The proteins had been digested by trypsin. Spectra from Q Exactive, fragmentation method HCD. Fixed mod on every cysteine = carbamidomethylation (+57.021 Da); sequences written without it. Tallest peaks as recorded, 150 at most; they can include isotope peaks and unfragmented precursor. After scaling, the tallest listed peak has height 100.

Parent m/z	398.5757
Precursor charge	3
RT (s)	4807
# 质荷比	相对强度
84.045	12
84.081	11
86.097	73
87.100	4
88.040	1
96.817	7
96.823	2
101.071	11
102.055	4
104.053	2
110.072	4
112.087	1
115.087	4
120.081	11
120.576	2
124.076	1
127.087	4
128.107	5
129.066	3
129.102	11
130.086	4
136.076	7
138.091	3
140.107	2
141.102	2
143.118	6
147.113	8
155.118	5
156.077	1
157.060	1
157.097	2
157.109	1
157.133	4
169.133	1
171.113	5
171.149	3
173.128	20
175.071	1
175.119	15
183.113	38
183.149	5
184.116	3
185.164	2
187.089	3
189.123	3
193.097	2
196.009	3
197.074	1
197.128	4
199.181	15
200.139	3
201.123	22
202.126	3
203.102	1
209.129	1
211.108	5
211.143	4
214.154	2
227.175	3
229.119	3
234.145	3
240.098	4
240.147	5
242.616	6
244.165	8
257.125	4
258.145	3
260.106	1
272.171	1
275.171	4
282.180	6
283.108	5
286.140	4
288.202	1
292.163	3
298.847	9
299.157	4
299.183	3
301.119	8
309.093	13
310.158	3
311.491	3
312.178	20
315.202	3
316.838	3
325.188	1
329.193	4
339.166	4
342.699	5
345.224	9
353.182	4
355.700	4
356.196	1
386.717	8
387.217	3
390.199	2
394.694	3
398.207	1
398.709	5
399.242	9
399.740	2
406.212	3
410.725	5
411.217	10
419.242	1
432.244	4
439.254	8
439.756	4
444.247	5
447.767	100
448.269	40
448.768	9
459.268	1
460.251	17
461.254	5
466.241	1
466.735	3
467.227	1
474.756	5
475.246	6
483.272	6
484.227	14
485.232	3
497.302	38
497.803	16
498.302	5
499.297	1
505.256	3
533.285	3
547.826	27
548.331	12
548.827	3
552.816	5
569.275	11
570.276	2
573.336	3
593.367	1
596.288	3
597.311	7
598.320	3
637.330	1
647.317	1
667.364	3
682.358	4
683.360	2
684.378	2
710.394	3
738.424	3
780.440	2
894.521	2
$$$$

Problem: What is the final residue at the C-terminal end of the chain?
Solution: Arginine (R).

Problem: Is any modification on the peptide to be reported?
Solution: No, none to report.

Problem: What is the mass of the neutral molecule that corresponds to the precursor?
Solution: Neutral mass = 3 × (m/z − 1.00728) = 1192.705 Da.

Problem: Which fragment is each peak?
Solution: y1 175.119, y3 329.193, y6++ 342.699, y8 894.521, y8++ 447.767, y8+++ 298.847, y9++ 497.302, y10++ 547.826, b2 201.123, y1-H2O 157.109, y6-NH3 667.364, y8-NH3++ 439.254, b2-H2O 183.113, b3-H2O 282.180, a2 173.128, VP-CO internal 169.133, PL-CO internal 183.149, VP internal 197.128, PL internal 211.143, Imm-Q-NH3 84.045, Imm-L/I 86.097, Imm-Q 101.071, Imm-R-NH3 112.087, Imm-L/I isotope 87.100, b2-H2O isotope 184.116, b2 isotope 202.126, y8+++ isotope 299.183, y8-NH3++ isotope 439.756, y8++ isotope 448.269, y8++ 2nd isotope 448.768, y9++ isotope 497.803, y9++ 2nd isotope 498.302, y10++ isotope 548.331

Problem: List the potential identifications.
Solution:
#1 VTVPLAQRPGR	0.99